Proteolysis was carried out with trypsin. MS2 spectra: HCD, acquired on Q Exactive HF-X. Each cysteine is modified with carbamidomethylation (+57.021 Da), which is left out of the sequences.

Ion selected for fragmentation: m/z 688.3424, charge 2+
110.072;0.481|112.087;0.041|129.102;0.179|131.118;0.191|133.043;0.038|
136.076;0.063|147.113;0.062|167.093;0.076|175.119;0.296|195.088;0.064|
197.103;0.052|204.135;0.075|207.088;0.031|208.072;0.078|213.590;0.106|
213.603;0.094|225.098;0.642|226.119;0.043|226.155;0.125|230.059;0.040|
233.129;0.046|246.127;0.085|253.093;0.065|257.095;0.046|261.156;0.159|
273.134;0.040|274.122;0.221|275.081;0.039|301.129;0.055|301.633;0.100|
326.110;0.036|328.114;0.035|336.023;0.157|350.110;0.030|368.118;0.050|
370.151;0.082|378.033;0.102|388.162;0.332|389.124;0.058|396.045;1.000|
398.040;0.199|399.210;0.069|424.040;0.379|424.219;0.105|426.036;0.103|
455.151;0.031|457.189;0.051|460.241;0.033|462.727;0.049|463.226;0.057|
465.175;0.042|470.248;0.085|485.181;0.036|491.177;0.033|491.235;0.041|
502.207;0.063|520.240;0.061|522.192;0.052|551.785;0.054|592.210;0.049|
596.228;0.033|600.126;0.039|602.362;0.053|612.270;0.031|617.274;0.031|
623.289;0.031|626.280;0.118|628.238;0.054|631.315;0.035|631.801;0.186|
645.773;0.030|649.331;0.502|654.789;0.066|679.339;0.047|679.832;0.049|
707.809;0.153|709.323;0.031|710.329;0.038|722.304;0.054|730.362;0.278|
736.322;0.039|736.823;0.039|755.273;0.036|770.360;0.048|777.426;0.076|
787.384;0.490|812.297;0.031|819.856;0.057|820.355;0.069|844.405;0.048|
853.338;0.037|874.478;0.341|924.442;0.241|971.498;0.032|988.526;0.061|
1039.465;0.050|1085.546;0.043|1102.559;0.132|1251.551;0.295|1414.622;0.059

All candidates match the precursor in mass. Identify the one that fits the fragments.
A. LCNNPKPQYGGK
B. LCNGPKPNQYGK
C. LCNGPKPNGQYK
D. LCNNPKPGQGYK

Candidate A. Looking at matched b and y ions, we get 14 for A, 8 for B, 7 for C and 11 for D.

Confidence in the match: very strong, 99%
Labelled peaks:
147.11 → y1
204.14 → y2
261.16 → y3
424.22 → y4
649.33 → y6
777.43 → y7
874.48 → y8
988.53 → y9
1102.56 → y10
551.79 → y10^2
631.80 → y11^2
274.12 → b2
388.16 → b3
502.21 → b4
129.10 → y1-18
971.50 → y9-17
1085.55 → y10-17
623.29 → y11-17^2
370.15 → b3-18
485.18 → b4-17
710.33 → b6-17
246.13 → a2
679.34 → prec-18^2
679.83 → prec-17^2
389.12 → internal CNN
133.04 → immonium C(cam)
136.08 → immonium Y